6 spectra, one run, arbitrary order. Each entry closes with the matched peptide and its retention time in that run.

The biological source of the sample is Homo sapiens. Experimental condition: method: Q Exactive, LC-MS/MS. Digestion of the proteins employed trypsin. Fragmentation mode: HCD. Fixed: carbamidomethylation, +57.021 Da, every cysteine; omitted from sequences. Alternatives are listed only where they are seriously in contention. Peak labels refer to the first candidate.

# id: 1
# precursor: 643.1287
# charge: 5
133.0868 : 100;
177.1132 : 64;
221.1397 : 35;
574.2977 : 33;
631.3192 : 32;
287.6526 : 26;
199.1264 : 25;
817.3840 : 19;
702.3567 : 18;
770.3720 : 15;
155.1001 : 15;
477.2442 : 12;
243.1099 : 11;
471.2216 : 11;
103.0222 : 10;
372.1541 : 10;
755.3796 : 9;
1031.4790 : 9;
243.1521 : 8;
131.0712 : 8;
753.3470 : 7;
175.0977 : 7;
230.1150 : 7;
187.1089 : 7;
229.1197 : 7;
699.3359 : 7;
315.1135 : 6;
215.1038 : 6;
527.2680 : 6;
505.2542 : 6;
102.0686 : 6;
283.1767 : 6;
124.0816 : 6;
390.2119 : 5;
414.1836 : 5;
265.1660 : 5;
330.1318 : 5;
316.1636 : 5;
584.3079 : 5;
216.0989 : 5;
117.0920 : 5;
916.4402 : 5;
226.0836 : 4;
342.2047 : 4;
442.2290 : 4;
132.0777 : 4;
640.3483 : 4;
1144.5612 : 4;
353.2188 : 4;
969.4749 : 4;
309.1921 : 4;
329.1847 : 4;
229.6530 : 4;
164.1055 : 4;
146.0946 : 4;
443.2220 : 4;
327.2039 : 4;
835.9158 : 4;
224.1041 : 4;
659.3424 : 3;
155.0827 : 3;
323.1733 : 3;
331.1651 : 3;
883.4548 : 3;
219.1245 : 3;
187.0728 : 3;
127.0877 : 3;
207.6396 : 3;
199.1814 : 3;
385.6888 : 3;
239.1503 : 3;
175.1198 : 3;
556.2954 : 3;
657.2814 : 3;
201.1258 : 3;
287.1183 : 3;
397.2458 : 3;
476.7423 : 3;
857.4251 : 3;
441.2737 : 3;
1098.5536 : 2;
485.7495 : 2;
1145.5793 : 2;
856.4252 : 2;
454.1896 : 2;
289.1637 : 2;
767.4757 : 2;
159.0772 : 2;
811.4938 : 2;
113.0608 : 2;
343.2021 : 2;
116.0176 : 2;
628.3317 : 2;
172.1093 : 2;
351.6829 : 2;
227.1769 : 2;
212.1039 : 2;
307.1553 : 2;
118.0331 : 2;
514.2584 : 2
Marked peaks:
| m/z | ion |
|---|---|
| 175.1198 | y1+ +R |
| 289.1637 | y2+ +N |
| 390.2119 | y3+ +T |
| 477.2442 | y4+ +S |
| 574.2977 | y5+ +P |
| 287.6526 | y5++ |
| 631.3192 | y6+ +G |
| 316.1636 | y6++ |
| 702.3567 | y7+ +A |
| 351.6829 | y7++ |
| 817.3840 | y8+ +D |
| 1031.4790 | y10+ +DV |
| 1144.5612 | y11+ +L |
| 835.9158 | y16++ |
| 243.1099 | b2+ +NQ |
| 372.1541 | b3+ +E |
| 471.2216 | b4+ +V |
| 584.3079 | b5+ +I |
| 699.3359 | b6+ +D |
| 770.3720 | b7+ +A |
| 883.4548 | b8+ +I |
| 1098.5536 | b11+ +SGA |
| 307.1553 | y6-H2O++ |
| 226.0836 | b2-NH3+ |
| 753.3470 | b7-NH3+ |
| 216.0989 | internal-SGA |
| 315.1135 | internal-PGC |
| 329.1847 | internal-AISG |
| 330.1318 | internal-DVD |
| 331.1651 | internal-TQT |
| 342.2047 | internal-EVI |
| 343.2021 | internal-ITQ |
| 414.1836 | internal-PGCV |
| 441.2737 | internal-VLLD |
| 527.2680 | internal-PGCVL |
| 640.3483 | internal-PGCVLL |
Matches:
1. NQEVIDAISGAITQTPGCVLLDVDAGPSTNR (99%)
Eluted at 208.3 min

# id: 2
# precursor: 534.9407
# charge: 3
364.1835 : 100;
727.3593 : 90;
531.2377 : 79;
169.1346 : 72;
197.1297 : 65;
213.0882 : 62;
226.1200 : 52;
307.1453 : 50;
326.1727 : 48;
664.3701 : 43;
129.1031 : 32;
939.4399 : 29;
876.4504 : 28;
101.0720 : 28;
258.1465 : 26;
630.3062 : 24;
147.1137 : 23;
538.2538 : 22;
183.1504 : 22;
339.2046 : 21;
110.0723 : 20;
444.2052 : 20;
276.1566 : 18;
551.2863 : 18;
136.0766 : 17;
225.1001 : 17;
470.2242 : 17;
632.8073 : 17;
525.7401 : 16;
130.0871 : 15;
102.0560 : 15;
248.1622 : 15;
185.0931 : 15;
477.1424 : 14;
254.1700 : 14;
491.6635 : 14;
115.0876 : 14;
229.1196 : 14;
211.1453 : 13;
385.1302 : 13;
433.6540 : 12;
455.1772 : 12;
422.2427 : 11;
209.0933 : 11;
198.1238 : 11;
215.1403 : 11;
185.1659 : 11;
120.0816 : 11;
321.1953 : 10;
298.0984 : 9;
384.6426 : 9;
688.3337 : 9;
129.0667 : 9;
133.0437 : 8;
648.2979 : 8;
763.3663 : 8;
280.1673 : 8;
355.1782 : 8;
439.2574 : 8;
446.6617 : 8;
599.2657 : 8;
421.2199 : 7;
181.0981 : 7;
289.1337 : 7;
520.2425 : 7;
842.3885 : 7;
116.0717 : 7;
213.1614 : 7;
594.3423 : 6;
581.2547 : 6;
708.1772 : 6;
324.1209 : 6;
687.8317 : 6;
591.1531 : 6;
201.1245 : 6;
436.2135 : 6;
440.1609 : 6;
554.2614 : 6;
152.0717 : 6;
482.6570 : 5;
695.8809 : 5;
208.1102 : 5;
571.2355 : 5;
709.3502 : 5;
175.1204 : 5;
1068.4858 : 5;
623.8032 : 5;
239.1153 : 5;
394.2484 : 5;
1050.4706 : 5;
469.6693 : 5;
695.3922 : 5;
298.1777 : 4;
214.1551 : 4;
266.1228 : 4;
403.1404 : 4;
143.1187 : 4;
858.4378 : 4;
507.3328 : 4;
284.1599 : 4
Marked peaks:
| m/z | ion |
|---|---|
| 147.1137 | y1+ +K |
| 307.1453 | y2+ +C |
| 444.2052 | y3+ +H |
| 531.2377 | y4+ +S |
| 266.1228 | y4++ |
| 630.3062 | y5+ +V |
| 727.3593 | y6+ +P |
| 364.1835 | y6++ |
| 842.3885 | y7+ +D |
| 939.4399 | y8+ +P |
| 470.2242 | y8++ |
| 1068.4858 | y9+ +Q[Deamidated] |
| 632.8073 | y11++ +PV |
| 211.1453 | b2+ +LP |
| 339.2046 | b3+ +Q |
| 664.3701 | b6+ +PVQ[Deamidated] |
| 876.4504 | b8+ +PD |
| 129.1031 | y1-H2O+ |
| 130.0871 | y1-NH3+ |
| 289.1337 | y2-H2O+ |
| 709.3502 | y6-H2O+ |
| 355.1782 | y6-H2O++ |
| 1050.4706 | y9-H2O+ |
| 525.7401 | y9-H2O++ |
| 623.8032 | y11-H2O++ |
| 687.8317 | y12-H2O++ |
| 321.1953 | b3-H2O+ |
| 858.4378 | b8-H2O+ |
| 183.1504 | a2+ |
| 169.1346 | internal-PV-CO |
| 185.0931 | internal-PD-CO |
| 197.1297 | internal-PV |
| 198.1238 | internal-PQ-CO |
| 201.1245 | internal-VQ[Deamidated]-CO |
| 213.0882 | internal-PD |
| 225.1001 | internal-SH |
| 226.1200 | internal-PQ |
| 229.1196 | internal-VQ[Deamidated] |
| 284.1599 | internal-PVS |
| 298.0984 | internal-HC |
| 326.1727 | internal-PVQ[Deamidated] |
| 385.1302 | internal-SHC |
| 421.2199 | internal-PVSH |
| 422.2427 | internal-PQPV |
| 538.2538 | internal-PVQ[Deamidated]PD |
| 551.2863 | internal-PQPVQ[Deamidated] |
| 581.2547 | internal-PVSHC |
| 101.0720 | Q immonium |
| 110.0723 | H immonium |
| 133.0437 | C(cam) immonium |
| 688.3337 | y12-H2O++ isotope |
Matches:
1. LPQPVQ[Deamidated]PDPVSHCK (99%)
Eluted at 61.5 min

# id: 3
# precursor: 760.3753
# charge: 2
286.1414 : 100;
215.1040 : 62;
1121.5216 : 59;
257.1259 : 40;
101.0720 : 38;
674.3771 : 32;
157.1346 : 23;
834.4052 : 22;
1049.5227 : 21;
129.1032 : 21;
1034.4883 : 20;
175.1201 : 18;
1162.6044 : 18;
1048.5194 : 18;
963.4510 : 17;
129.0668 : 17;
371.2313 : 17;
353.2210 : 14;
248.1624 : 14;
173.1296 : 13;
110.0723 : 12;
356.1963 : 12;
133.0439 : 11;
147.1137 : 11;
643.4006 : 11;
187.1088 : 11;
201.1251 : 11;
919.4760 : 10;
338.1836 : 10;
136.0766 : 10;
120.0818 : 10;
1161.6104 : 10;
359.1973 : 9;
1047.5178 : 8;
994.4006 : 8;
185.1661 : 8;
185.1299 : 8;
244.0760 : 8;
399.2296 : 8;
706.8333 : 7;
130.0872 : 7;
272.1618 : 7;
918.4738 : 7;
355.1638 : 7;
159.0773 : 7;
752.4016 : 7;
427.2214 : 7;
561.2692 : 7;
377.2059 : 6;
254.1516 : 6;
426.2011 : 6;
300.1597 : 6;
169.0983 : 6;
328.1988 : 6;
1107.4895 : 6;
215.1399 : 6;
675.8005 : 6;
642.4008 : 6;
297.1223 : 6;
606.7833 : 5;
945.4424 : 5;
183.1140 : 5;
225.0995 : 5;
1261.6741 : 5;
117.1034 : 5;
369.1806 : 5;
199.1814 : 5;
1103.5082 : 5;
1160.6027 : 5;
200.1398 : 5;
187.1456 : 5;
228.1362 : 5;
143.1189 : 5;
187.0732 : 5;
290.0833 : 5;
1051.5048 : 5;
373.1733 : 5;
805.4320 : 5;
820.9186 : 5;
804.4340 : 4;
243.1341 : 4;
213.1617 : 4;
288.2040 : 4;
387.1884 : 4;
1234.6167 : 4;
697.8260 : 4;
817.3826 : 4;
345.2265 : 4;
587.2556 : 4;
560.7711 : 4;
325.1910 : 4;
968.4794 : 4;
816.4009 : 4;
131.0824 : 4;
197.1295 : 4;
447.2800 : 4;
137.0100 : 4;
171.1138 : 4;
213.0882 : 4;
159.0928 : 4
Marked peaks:
| m/z | ion |
|---|---|
| 147.1137 | y1+ +K |
| 248.1624 | y2+ +T |
| 377.2059 | y3+ +Q[Deamidated] |
| 674.3771 | y6+ +PSL |
| 834.4052 | y7+ +C |
| 963.4510 | y8+ +E |
| 1034.4883 | y9+ +A |
| 1121.5216 | y10+ +S |
| 561.2692 | y10++ |
| 1234.6167 | y11+ +I |
| 215.1040 | b2+ +VD |
| 286.1414 | b3+ +A |
| 399.2296 | b4+ +I |
| 129.1032 | y1-H2O+ |
| 130.0872 | y1-NH3+ |
| 359.1973 | y3-H2O+ |
| 816.4009 | y7-H2O+ |
| 817.3826 | y7-NH3+ |
| 945.4424 | y8-H2O+ |
| 1103.5082 | y10-H2O+ |
| 187.1088 | a2+ |
| 371.2313 | a4+ |
| 254.1516 | internal-AIS-H2O |
| 272.1618 | internal-AIS |
| 300.1597 | internal-DAI |
| 387.1884 | internal-DAIS |
| 427.2214 | internal-PSLQ[Deamidated] |
| 133.0439 | C(cam) immonium |
Matches:
1. VDAISAECPSLQ[Deamidated]TK (99%)
Eluted at 78.6 min

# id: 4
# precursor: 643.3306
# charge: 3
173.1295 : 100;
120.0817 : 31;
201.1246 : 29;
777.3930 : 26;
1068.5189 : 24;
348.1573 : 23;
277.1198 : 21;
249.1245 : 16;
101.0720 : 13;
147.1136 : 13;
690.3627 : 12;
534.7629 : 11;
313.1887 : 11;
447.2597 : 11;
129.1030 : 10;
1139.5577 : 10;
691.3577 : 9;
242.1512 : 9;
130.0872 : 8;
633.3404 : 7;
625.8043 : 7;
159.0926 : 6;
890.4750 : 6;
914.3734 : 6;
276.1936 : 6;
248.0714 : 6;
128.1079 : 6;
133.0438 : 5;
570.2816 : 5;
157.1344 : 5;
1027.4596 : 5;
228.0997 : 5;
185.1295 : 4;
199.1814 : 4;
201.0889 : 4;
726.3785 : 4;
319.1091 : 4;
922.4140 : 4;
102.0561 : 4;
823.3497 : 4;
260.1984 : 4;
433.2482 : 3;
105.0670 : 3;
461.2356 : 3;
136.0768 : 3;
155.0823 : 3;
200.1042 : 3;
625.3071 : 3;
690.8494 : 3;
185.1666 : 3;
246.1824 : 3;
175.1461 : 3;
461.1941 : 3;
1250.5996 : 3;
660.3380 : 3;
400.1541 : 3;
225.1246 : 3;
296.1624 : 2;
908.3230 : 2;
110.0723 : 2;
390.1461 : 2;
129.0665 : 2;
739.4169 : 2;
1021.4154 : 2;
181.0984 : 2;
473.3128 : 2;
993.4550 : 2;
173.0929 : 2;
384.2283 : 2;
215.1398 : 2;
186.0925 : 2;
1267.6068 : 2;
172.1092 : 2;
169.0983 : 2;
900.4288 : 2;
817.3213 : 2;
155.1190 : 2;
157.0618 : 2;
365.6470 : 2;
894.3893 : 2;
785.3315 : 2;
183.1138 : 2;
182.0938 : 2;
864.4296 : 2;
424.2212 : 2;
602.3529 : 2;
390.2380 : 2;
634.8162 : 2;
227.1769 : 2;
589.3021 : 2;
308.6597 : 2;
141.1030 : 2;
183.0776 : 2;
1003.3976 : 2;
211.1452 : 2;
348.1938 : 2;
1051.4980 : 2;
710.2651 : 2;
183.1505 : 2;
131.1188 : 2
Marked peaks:
| m/z | ion |
|---|---|
| 147.1136 | y1+ +K |
| 246.1824 | y2+ +V |
| 900.4288 | y7+ |
| 1068.5189 | y9+ +PA |
| 534.7629 | y9++ |
| 1139.5577 | y10+ +A |
| 570.2816 | y10++ |
| 1267.6068 | y11+ +Q |
| 690.8494 | y12++ +L |
| 726.3785 | y13++ +A |
| 864.4296 | y15++ +FE |
| 201.1246 | b2+ +TV |
| 348.1938 | b3+ +F |
| 129.1030 | y1-H2O+ |
| 130.0872 | y1-NH3+ |
| 1051.4980 | y9-NH3+ |
| 1250.5996 | y11-NH3+ |
| 625.3071 | y11-H2O++ |
| 625.8043 | y11-NH3++ |
| 183.1138 | b2-H2O+ |
| 173.1295 | a2+ |
| 141.1030 | internal-AP-CO |
| 157.1344 | internal-AL-CO |
| 169.0983 | internal-AP |
| 172.1092 | internal-QA-CO |
| 173.0929 | internal-EA-CO |
| 183.0776 | internal-EA-H2O |
| 185.1295 | internal-AL |
| 200.1042 | internal-QA |
| 201.0889 | internal-EA |
| 242.1512 | internal-LQ |
| 249.1245 | internal-FE-CO |
| 277.1198 | internal-FE |
| 313.1887 | internal-ALQ |
| 348.1573 | internal-FEA |
| 384.2283 | internal-ALQA |
| 101.0720 | Q immonium |
| 102.0561 | E immonium |
| 110.0723 | H immonium |
| 120.0817 | F immonium |
| 133.0438 | C(cam) immonium |
Matches:
1. TVFEALQAPACHEN[Deamidated]LVK (99%)
Eluted at 123.0 min

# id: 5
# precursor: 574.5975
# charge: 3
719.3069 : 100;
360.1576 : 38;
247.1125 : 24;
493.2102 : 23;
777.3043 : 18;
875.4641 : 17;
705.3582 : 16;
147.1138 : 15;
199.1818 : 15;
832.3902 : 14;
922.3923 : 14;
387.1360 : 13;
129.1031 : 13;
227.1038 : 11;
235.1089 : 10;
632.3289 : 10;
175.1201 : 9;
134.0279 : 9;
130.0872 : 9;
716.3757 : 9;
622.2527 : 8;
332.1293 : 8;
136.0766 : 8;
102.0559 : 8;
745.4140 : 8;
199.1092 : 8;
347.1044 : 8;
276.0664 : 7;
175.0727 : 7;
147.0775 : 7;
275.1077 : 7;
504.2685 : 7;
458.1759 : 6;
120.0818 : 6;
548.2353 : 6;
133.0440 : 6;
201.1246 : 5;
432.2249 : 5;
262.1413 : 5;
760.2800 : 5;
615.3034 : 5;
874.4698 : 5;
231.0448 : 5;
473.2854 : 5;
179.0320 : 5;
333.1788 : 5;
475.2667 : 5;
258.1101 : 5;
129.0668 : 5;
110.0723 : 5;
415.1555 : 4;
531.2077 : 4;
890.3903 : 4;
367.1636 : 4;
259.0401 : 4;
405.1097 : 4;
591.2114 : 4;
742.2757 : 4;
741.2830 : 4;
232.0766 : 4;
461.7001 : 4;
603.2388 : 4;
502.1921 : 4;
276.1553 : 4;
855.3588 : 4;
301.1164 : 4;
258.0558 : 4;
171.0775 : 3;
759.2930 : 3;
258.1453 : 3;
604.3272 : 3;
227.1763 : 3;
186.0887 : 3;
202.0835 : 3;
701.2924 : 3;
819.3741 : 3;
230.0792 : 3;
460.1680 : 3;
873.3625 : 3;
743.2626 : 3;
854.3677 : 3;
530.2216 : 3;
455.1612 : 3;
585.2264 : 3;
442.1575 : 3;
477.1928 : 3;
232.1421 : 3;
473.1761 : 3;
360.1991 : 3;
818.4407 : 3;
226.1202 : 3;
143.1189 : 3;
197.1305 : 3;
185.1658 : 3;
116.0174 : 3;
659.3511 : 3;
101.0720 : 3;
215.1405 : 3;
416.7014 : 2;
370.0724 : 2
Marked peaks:
| m/z | ion |
|---|---|
| 147.1138 | y1+ +K |
| 262.1413 | y2+ +D |
| 333.1788 | y3+ +A |
| 493.2102 | y4+ +C |
| 622.2527 | y5+ +E |
| 719.3069 | y6+ +P |
| 360.1576 | y6++ |
| 832.3902 | y7+ +I |
| 416.7014 | y7++ |
| 175.0727 | b2+ +SS |
| 477.1928 | b5+ +TSN |
| 548.2353 | b6+ +A |
| 777.3043 | b8+ +ND |
| 890.3903 | b9+ +I |
| 129.1031 | y1-H2O+ |
| 130.0872 | y1-NH3+ |
| 701.2924 | y6-H2O+ |
| 258.1101 | b3-H2O+ |
| 460.1680 | b5-NH3+ |
| 530.2216 | b6-H2O+ |
| 531.2077 | b6-NH3+ |
| 759.2930 | b8-H2O+ |
| 760.2800 | b8-NH3+ |
| 873.3625 | b9-NH3+ |
| 147.0775 | a2+ |
| 301.1164 | internal-AND |
| 347.1044 | internal-CAD |
| 387.1360 | internal-PEC |
| 458.1759 | internal-PECA |
| 102.0559 | E immonium |
| 133.0440 | C(cam) immonium |
Matches:
1. SSTSNANDIIPECADK (99%)
Eluted at 65.2 min

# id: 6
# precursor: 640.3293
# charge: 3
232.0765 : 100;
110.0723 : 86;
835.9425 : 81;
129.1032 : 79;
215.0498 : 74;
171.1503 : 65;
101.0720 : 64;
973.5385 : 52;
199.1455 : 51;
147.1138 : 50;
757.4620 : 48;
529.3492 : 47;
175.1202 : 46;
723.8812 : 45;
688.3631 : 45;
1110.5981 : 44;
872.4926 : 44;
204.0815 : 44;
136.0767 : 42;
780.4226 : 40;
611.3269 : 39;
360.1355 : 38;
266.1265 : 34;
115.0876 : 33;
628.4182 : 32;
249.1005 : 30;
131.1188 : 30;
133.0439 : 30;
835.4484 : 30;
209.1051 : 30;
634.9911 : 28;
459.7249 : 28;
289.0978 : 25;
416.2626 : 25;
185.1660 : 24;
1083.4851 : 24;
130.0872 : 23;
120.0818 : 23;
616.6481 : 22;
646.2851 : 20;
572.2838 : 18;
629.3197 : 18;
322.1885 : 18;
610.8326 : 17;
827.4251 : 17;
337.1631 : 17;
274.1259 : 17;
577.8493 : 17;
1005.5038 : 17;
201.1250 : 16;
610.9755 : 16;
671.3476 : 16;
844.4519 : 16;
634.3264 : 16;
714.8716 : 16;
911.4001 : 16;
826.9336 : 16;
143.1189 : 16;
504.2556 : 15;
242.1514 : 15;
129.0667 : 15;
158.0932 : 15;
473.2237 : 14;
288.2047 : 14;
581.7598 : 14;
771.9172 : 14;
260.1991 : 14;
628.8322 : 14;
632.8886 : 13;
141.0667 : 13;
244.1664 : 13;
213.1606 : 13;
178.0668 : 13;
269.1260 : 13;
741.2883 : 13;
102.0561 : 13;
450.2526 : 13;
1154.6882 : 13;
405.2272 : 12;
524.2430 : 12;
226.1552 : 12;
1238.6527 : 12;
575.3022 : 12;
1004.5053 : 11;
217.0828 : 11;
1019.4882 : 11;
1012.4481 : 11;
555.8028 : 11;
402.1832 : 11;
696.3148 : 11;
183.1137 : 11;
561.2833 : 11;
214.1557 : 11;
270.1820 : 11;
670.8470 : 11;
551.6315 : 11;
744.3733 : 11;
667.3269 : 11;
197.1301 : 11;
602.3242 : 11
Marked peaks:
| m/z | ion |
|---|---|
| 175.1202 | y1+ +R |
| 288.2047 | y2+ +L |
| 416.2626 | y3+ +Q |
| 529.3492 | y4+ +I |
| 628.4182 | y5+ +V |
| 757.4620 | y6+ +Q[Deamidated] |
| 872.4926 | y7+ +D |
| 973.5385 | y8+ +T |
| 1110.5981 | y9+ +H |
| 555.8028 | y9++ |
| 1238.6527 | y10+ +Q |
| 688.3631 | y11++ +H |
| 723.8812 | y12++ +A |
| 780.4226 | y13++ +L |
| 844.4519 | y14++ +Q |
| 616.6481 | y15+++ +C |
| 232.0765 | b2+ +AC |
| 360.1355 | b3+ +Q |
| 473.2237 | b4+ +L |
| 524.2430 | b9++ |
| 581.7598 | b10++ +D |
| 646.2851 | b11++ +Q[Deamidated] |
| 158.0932 | y1-NH3+ |
| 610.8326 | y10-H2O++ |
| 714.8716 | y12-H2O++ |
| 771.9172 | y13-NH3++ |
| 835.4484 | y14-H2O++ |
| 835.9425 | y14-NH3++ |
| 204.0815 | a2+ |
| 634.3264 | precursor-H2O+++ |
| 185.1660 | internal-VI-CO |
| 209.1051 | internal-AH |
| 213.1606 | internal-VI |
| 214.1557 | internal-QL-CO |
| 217.0828 | internal-TD |
| 242.1514 | internal-QL |
| 266.1265 | internal-HQ |
| 289.0978 | internal-CQ |
| 322.1885 | internal-LAH |
| 337.1631 | internal-AHQ |
| 402.1832 | internal-CQL |
| 450.2526 | internal-QLAH |
| 101.0720 | Q immonium |
| 110.0723 | H immonium |
| 133.0439 | C(cam) immonium |
Matches:
1. ACQLAHQHTDQ[Deamidated]VIQLR (99%)
Eluted at 60.9 min